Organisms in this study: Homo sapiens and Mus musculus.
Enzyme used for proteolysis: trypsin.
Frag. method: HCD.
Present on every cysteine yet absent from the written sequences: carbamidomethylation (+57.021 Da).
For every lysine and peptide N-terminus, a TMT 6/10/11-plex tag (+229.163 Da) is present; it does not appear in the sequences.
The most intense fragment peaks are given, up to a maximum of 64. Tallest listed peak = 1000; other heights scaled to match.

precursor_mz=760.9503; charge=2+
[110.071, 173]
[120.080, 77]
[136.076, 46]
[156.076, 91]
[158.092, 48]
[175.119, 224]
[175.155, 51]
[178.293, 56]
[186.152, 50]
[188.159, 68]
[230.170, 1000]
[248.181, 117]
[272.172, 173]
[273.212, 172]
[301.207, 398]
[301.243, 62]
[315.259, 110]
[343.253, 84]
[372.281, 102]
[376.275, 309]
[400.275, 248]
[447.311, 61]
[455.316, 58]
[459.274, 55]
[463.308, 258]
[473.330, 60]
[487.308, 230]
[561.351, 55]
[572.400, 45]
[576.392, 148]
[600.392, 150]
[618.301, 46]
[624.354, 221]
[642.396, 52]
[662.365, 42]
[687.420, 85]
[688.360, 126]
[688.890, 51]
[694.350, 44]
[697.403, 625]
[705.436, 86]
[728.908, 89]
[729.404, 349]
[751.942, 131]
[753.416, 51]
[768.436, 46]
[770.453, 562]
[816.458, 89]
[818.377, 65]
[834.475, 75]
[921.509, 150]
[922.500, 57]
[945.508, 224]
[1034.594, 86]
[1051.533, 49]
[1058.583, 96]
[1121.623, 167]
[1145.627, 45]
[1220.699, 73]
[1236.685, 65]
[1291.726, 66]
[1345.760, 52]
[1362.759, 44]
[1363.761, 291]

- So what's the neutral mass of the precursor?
  Subtract 1.00728 from the m/z and multiply the result by 2: 1519.886 Da.

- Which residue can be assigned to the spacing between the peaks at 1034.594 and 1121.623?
  The distance between the peaks is 87.029, which fits the residue mass of serine (S), 87.032.

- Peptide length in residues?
  10 residues.

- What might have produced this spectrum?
  #1 AVSLSEEISK 0.99

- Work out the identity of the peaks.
  230.170 intact tag | 273.212 a1 | 301.207 b1 | 372.281 a2 | 376.275 y1 | 400.275 b2 | 463.308 y2 | 487.308 b3 | 572.400 a4 | 576.392 y3 | 600.392 b4 | 687.420 b5 | 705.436 y4 | 751.942 prec-H2O 2+ | 816.458 b6 | 834.475 y5 | 921.509 y6 | 945.508 b7 | 1034.594 y7 | 1058.583 b8 | 1121.623 y8 | 1145.627 b9 | 1220.699 y9

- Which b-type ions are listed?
  b1, b2, b3, b4, b5, b6, b7, b8 and b9.

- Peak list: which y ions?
  y1, y2, y3, y4, y5, y6, y7, y8 and y9.